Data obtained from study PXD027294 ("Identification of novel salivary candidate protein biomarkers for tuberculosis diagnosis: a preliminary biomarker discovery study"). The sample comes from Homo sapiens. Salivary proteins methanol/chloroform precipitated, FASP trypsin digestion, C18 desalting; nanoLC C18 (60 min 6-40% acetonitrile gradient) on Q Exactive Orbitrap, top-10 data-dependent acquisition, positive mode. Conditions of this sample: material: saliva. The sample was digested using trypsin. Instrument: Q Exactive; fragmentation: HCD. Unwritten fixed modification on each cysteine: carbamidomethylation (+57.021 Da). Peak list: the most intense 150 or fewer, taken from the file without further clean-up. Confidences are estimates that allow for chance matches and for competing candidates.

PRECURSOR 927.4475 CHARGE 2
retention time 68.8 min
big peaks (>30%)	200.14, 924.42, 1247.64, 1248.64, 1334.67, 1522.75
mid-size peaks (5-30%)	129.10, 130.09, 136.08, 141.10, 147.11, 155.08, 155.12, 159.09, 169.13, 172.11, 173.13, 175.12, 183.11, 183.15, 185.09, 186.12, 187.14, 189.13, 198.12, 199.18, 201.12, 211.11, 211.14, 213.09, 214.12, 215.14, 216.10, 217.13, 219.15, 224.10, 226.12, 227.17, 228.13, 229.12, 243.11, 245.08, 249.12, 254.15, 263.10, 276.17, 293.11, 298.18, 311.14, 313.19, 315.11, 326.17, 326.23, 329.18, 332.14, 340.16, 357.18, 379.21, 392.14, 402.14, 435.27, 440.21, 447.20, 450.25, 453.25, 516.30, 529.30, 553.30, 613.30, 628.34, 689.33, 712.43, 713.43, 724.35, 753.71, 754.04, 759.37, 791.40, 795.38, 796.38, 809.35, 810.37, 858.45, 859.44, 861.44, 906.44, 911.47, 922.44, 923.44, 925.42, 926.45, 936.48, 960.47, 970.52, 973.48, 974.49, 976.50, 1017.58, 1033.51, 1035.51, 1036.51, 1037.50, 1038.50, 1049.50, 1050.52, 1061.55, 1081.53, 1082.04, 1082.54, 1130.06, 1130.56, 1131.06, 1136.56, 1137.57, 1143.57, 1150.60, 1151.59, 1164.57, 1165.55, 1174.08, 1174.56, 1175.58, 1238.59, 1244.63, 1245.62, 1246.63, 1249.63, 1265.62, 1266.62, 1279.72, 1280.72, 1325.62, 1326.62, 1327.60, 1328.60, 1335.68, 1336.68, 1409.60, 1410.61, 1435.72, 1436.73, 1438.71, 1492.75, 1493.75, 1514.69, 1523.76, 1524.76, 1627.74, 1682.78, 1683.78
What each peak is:
y1 +R	175.12
y3 +FL	435.27
y5 +CE	724.35
y6 +A	795.38
y7 +E	924.42
y8 +L	1037.50
y9 +L	1150.60
y10 +P	1247.64
y11 +S	1334.67
y12 +T	1435.72
y13 +S	1522.75
y14 +C	1682.78
b1 +[Carbamyl]-K	172.11
b2 +C	332.14
b10	1130.56
b2-NH3	315.11
b3-NH3	402.14
int(SPL)	298.18
y6 isotope	796.38
y7 isotope	925.42
y8 isotope	1038.50
y9 isotope	1151.59
y10 isotope	1248.64
y10 2nd isotope	1249.63
y11 isotope	1335.68
y11 2nd isotope	1336.68
y12 isotope	1436.73
y13 isotope	1523.76
y13 2nd isotope	1524.76
y14 isotope	1683.78
Best candidate: [Carbamyl]-KCSTSPLLEACEFLR - uncertain or K[Carbamyl]CSTSPLLEACEFLR - outside chance
These differ only in where the modification sits.
Measured neutral mass: 1852.880 Da